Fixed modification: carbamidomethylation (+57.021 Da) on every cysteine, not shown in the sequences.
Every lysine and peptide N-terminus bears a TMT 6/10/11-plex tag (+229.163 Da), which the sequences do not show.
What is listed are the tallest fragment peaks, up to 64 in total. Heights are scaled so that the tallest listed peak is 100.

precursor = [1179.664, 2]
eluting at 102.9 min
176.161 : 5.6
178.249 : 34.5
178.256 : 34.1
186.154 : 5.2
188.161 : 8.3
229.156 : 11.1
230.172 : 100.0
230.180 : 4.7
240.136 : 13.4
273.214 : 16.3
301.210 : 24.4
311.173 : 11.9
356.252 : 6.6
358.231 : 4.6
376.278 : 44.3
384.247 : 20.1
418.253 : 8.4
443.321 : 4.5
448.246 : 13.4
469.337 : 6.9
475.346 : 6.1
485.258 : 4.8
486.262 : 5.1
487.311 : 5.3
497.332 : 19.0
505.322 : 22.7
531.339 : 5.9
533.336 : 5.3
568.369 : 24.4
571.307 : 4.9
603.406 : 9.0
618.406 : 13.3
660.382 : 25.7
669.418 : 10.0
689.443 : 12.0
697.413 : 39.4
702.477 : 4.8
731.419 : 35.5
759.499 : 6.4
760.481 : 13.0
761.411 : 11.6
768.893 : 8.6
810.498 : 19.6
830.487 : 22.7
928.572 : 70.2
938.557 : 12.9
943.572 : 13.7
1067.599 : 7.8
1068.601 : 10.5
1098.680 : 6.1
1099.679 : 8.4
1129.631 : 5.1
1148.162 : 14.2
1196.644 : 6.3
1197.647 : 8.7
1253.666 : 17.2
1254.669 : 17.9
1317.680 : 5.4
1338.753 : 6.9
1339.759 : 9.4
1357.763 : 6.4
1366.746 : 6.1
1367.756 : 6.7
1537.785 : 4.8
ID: AM[+15.9949]LAELQEEGIPAAALEK
Estimated probability: 0.99
Calculated monoisotopic mass: 2357.2918 Da | Bond coverage: 10 of 17 | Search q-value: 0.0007 | Protein match: Xanthine dehydrogenase (Dhaf_3138, B8G0A0) | Location: 312-329 | Precursor neutral mass: 2357.313 Da
Annotation: {"376.278": "y1", "505.322": "y2", "618.406": "y3", "689.443": "y4", "760.481": "y5", "928.572": "y7", "1098.680": "y9", "301.210": "b1", "448.246": "b2", "761.411": "b5", "487.311": "y2-H2O", "1338.753": "y11-H2O", "384.247": "b2-CH4SO", "497.332": "b3-CH4SO", "568.369": "b4-CH4SO", "697.413": "b5-CH4SO", "810.498": "b6-CH4SO", "938.557": "b7-CH4SO", "1067.599": "b8-CH4SO", "1196.644": "b9-CH4SO", "1253.666": "b10-CH4SO", "1366.746": "b11-CH4SO", "273.214": "a1", "533.336": "a3", "240.136": "internal PAA", "311.173": "internal PAAA", "230.172": "cleaved tag", "1099.679": "y9 isotope", "1197.647": "b9-CH4SO isotope", "1254.669": "b10-CH4SO isotope", "1339.759": "y11-H2O isotope", "1367.756": "b11-CH4SO isotope"}

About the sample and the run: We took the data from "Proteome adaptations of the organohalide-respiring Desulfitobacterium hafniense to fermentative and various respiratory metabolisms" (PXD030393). The origin of the sample is Desulfitobacterium hafniense DCB-2. The sample: strain: DCB-2; material: cells; extract: OFF-Gel peptide fraction; fraction: 01. Enzyme used for proteolysis: trypsin. Mass spectrometer Orbitrap Fusion Lumos, fragmentation HCD.